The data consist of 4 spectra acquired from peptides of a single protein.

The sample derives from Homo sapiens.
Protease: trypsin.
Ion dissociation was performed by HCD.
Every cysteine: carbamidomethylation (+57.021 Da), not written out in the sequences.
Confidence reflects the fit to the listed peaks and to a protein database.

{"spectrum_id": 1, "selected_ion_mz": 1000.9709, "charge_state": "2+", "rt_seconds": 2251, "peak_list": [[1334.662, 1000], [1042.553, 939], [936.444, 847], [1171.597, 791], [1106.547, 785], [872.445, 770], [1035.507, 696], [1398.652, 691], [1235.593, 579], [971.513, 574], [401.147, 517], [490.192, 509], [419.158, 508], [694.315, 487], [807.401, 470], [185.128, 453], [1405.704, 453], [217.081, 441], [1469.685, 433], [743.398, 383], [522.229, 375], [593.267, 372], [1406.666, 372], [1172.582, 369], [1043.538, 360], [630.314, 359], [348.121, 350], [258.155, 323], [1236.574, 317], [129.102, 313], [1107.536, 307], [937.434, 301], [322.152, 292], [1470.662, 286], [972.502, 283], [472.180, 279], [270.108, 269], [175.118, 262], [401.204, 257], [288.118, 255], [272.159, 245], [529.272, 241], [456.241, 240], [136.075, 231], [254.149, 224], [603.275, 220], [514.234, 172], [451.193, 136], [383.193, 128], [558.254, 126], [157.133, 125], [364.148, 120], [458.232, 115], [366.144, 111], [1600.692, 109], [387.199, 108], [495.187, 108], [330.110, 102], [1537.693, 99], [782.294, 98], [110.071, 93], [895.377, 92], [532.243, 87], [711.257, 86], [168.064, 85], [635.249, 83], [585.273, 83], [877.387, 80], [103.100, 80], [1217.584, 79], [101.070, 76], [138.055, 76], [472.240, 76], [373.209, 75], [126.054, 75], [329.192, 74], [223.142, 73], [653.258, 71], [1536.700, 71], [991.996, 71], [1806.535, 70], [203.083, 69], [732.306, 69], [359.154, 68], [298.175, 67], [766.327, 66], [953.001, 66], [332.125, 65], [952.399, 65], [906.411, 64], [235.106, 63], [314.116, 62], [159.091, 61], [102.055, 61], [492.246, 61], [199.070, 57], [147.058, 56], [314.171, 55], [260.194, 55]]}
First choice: IASEMAYEAVELTAAEM(+15.99)R (prob. 0.99)
Peak identities: y1 175.118 | y2 322.152 | y3 451.193 | y4 522.229 | y5 593.267 | y6 694.315 | y7 807.401 | y8 936.444 | y9 1035.507 | y10 1106.547 | y11 1235.593 | y12 1398.652 | y13 1469.685 | b2 185.128 | b3 272.159 | b4 401.204 | b5 532.243 | b6 603.275 | b8 895.377 | y2-64 258.155 | y3-64 387.199 | y4-64 458.232 | y5-64 529.272 | y6-64 630.314 | y7-64 743.398 | y8-64 872.445 | y9-64 971.513 | y10-64 1042.553 | y11-64 1171.597 | y11-18 1217.584 | b3-18 254.149 | b4-18 383.193 | b5-18 514.234 | b6-18 585.273 | a2 157.133 | a4 373.209 | int. ASE-18 270.108 | int. ASE 288.118 | int. EMA-18 314.116 | int. SEM-18 330.110 | int. EMA 332.125 | int. SEM 348.121 | int. AYE 364.148 | int. MAY 366.144 | int. ASEM 419.158 | int. EMAY 495.187 | imm(E) 102.055 | imm(Y) 136.075

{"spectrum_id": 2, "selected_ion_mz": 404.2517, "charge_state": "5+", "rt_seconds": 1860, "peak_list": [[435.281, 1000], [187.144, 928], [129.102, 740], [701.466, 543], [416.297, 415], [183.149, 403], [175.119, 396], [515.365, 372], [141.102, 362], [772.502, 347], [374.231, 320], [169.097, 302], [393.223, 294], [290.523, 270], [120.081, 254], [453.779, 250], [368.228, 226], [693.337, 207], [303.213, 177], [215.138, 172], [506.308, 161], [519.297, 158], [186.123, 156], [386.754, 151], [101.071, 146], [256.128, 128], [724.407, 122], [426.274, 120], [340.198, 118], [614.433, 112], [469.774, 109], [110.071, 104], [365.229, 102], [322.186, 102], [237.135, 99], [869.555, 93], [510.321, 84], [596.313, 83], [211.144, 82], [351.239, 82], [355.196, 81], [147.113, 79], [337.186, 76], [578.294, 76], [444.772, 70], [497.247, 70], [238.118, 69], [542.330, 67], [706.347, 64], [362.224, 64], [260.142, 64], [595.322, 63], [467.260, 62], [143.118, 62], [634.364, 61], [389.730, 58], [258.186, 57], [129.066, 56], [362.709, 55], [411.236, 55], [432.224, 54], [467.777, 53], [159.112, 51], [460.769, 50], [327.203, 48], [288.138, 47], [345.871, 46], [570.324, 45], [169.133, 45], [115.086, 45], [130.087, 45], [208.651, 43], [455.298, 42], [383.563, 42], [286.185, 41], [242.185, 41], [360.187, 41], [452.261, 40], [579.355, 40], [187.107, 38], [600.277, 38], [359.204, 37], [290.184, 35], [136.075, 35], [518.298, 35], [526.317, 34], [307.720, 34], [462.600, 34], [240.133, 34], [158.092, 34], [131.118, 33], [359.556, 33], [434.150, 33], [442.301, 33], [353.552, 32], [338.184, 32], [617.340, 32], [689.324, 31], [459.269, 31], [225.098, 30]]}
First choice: TLKVHSSGKPIPASVVLKR (prob. 0.99)
Peak identities: y1 175.119 | y2 303.213 | y3 416.297 | y3^2 208.651 | y4 515.365 | y4^2 258.186 | y5 614.433 | y5^2 307.720 | y6 701.466 | y6^2 351.239 | y7 772.502 | y7^2 386.754 | y8 869.555 | y8^2 435.281 | y8^3 290.523 | b2 215.138 | b4 442.301 | b5 579.355 | b5^2 290.184 | b9^2 469.774 | b10^2 518.298 | b10^3 345.871 | b11^3 383.563 | y1-17 158.092 | y2-17 286.185 | y8-18^2 426.274 | b9-18^2 460.769 | a2 187.144 | int. PA-28 141.102 | int. SV-28 159.112 | int. PA 169.097 | int. PI-28 183.149 | int. GK 186.123 | int. SV 187.107 | int. PI 211.144 | int. HS 225.098 | int. VH 237.135 | int. PAS-18 238.118 | int. LK 242.185 | int. PAS 256.128 | int. PASV 355.196 | int. SSGK 360.187 | int. KVH 365.229 | int. KVHS 452.261 | imm(H) 110.071

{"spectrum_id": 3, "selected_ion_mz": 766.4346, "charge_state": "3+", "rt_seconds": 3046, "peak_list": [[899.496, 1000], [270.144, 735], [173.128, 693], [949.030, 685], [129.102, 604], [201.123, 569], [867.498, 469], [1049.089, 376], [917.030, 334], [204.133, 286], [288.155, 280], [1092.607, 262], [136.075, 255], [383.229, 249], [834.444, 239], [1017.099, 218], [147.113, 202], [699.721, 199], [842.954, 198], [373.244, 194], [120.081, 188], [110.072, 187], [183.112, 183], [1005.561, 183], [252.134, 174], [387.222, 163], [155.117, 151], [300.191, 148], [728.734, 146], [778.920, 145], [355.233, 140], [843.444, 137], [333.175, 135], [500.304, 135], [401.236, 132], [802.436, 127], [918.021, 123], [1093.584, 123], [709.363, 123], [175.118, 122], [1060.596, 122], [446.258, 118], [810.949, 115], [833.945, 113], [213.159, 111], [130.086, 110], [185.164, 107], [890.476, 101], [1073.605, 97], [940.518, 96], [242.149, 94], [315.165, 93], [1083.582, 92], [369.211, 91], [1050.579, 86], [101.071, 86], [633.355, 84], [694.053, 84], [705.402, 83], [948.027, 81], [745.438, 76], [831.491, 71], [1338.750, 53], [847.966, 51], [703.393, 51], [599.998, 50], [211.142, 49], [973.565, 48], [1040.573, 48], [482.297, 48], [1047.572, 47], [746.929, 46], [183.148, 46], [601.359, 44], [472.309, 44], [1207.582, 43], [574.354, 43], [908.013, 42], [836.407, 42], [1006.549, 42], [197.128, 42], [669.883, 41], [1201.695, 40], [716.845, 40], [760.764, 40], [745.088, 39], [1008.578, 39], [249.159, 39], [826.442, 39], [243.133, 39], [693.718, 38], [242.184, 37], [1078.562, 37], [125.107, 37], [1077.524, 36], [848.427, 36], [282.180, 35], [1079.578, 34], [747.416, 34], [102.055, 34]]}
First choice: LSSLVIQM(+15.99)AHKEIKEKLEGK (prob. 0.99)
Peak identities: y1 147.113 | y2 204.133 | y3 333.175 | y4 446.258 | y5 574.354 | y6 703.393 | y7 831.491 | y9 1073.605 | y10 1201.695 | y10^2 601.359 | y11 1338.750 | y11^2 669.883 | y12^2 705.402 | y13^2 778.920 | y14^2 842.954 | y15^2 899.496 | y16^2 949.030 | y17^2 1005.561 | y18^2 1049.089 | y18^3 699.721 | y19^2 1092.607 | y19^3 728.734 | b2 201.123 | b3 288.155 | b4 401.236 | b5 500.304 | b18^2 1047.572 | y1-18 129.102 | y1-17 130.086 | y3-18 315.165 | y13-64^2 746.929 | y14-64^2 810.949 | y14-18^2 833.945 | y14-17^2 834.444 | y15-64^2 867.498 | y15-18^2 890.476 | y16-64^2 917.030 | y16-17^2 940.518 | y17-64^2 973.565 | y18-17^2 1040.573 | y19-64^2 1060.596 | y19-18^2 1083.582 | b2-18 183.112 | b3-18 270.144 | b4-18 383.229 | b5-18 482.297 | b10-18 1078.562 | b16-17^2 918.021 | a2 173.128 | a4 373.244 | a5 472.309 | prec-17^3 760.764 | int. LV-28 185.164 | int. LV 213.159 | int. IQ 242.149 | int. IK 242.184 | int. EI 243.133 | int. SLV-18 282.180 | int. SLV 300.191 | int. SSLV 387.222 | imm(Q) 101.071 | imm(E) 102.055 | imm(H) 110.072

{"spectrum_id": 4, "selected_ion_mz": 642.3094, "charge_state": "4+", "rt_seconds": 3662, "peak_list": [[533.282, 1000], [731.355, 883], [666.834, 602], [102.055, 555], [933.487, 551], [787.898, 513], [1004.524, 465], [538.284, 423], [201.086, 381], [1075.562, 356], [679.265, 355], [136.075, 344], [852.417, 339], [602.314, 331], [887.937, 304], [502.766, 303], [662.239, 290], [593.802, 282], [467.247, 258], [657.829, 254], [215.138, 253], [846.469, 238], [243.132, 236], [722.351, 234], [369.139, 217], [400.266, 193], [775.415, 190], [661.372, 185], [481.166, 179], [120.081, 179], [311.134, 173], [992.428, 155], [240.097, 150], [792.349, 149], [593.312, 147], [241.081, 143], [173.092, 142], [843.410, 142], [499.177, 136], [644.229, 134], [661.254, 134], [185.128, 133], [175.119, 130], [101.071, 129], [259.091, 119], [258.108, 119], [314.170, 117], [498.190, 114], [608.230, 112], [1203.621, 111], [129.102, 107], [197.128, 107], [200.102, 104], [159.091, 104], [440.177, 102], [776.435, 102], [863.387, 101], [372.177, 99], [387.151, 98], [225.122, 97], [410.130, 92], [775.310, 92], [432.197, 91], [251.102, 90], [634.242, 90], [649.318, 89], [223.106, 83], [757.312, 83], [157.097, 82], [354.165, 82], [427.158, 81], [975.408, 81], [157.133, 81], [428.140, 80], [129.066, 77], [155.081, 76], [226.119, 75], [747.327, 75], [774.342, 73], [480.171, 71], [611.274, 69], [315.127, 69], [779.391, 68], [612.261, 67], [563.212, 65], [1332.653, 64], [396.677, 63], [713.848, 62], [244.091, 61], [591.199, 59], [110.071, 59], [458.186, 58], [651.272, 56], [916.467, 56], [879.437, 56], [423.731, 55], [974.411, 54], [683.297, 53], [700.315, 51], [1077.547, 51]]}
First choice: YSNDGAALAELEEQAASANKPNFR (prob. 0.99)
Peak identities: y1 175.119 | y4 533.282 | y5 661.372 | y6 775.415 | y7^2 423.731 | y8 933.487 | y8^2 467.247 | y9 1004.524 | y9^2 502.766 | y10 1075.562 | y10^2 538.284 | y11 1203.621 | y11^2 602.314 | y12 1332.653 | y12^2 666.834 | y13^2 731.355 | y14^2 787.898 | y15^2 852.417 | y16^2 887.937 | b2 251.102 | b4 480.171 | b6 608.230 | b7 679.265 | b8 792.349 | b9 863.387 | b10 992.428 | y8-17 916.467 | y11-18^2 593.312 | y11-17^2 593.802 | y12-18^2 657.829 | y13-18^2 722.351 | y14-17^2 779.391 | y15-18^2 843.410 | b6-17 591.199 | b7-18 661.254 | b7-17 662.239 | b8-18 774.342 | b10-18 974.411 | b10-17 975.408 | a2 223.106 | a7 651.272 | int. GA 129.066 | int. AL-28 157.133 | int. AE-28 173.092 | int. AL 185.128 | int. QA 200.102 | int. AE 201.086 | int. EL-28 215.138 | int. EL-18 225.122 | int. EQ-18 240.097 | int. EE-18 241.081 | int. EL 243.132 | int. DGA 244.091 | int. EQ 258.108 | int. EE 259.091 | int. LAE 314.170 | int. DGAA 315.127 | int. ELE-18 354.165 | int. EEQ-18 369.139 | int. ELE 372.177 | int. EEQ 387.151 | int. EEQA 458.186 | imm(Q) 101.071 | imm(E) 102.055 | imm(F) 120.081 | imm(Y) 136.075

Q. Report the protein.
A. A-kinase anchor protein 4 (AKAP4, Q5JQC9).

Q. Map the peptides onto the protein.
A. LSSLVIQMAHKEIKEKLEGK (224-243), IASEMAYEAVELTAAEMR (270-287), TLKVHSSGKPIPASVVLKR (351-369), YSNDGAALAELEEQAASANKPNFR (714-737).

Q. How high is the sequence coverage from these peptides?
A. 9% coverage, from 81 of 854 residues.